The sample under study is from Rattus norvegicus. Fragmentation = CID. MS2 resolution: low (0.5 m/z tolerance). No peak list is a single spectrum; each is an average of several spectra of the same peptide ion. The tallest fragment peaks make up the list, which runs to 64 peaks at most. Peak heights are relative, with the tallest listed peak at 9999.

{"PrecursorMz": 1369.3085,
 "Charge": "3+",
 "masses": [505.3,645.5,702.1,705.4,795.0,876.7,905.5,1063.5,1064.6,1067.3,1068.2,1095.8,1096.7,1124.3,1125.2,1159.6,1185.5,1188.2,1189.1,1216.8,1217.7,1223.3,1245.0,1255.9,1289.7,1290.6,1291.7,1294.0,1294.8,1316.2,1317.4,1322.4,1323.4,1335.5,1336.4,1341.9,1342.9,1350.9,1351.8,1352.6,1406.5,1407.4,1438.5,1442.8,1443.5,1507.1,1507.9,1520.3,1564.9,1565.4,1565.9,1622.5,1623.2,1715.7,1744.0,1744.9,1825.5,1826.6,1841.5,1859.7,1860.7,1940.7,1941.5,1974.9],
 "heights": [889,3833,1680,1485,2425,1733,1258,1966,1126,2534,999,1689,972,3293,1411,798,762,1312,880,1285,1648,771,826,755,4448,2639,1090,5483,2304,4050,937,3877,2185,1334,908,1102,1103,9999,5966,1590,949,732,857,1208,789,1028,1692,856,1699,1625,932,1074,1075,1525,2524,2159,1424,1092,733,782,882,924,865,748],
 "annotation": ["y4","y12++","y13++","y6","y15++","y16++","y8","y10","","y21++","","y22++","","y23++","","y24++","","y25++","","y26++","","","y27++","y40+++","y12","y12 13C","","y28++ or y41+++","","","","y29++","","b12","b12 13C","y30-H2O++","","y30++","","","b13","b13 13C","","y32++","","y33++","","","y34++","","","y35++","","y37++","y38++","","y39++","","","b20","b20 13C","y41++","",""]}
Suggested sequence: LIDDYGGEDDELAGGPGGGAGGPGGGLYGELPEGTSITVDSKR
Estimated confidence: 99%
Molecular formula: C174H269N47O68; Matched intensity: 64%; Cleavages seen: 27 of 42; Protein match: Transcriptional regulator protein Pur-beta (Purb, Q68A21); Location: 192-234; Residues whose order the peaks leave open: G7-E8, G15-P16, P23-L27, G29-E30, P32-E33, G34-T35, S36-I37, T38-V39, D40-R43